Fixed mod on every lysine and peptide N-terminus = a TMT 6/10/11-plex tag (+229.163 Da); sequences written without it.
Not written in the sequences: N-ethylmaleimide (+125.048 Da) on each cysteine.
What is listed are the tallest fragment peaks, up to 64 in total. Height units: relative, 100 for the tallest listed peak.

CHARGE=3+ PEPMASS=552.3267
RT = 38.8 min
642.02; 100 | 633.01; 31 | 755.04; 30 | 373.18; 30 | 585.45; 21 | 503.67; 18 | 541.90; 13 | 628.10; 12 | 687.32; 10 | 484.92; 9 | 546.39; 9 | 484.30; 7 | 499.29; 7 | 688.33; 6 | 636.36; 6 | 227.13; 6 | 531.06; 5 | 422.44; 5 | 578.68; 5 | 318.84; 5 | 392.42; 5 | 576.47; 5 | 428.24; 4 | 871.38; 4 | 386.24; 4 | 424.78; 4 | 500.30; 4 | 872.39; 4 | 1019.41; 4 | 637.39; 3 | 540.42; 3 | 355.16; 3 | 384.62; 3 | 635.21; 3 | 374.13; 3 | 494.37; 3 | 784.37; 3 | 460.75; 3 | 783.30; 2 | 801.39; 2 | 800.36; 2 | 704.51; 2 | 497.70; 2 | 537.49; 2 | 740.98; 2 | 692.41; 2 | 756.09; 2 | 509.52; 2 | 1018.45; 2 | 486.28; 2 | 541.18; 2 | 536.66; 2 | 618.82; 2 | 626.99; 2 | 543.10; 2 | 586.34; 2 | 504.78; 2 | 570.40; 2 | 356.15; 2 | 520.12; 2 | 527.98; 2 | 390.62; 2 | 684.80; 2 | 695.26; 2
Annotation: 386.24 (b1) | 484.30 (b7++) | 541.90 (b8++) | 546.39 (precursor-H2O+++) | 585.45 (y10++) | 740.98 (b11++) | 801.39 (y6)
Best hit: RVNPSALDLERR
Assignment confidence: 98%
Runners-up: none found
Modifications: only the fixed ones | Formula: C67[13C]4H124N23[15N]O21 | Calculated mass: 1653.9477 Da | Precursor mass error: +6.4 ppm | Share of listed intensity explained: 13% | Protein: Transmembrane channel-like protein 5 (Tmc5, Q32NZ6) | Protein's organism: Mus musculus | Order not shown by the fragments: N3-A6, L9-R11

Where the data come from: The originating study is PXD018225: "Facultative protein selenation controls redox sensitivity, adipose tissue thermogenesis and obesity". Sample organism: Mus musculus. The digesting enzyme was trypsin. The instrument in this experiment was LTQ Orbitrap Velos; ions were fragmented by CID. Low-resolution MS/MS; allow 0.5 m/z on fragment masses.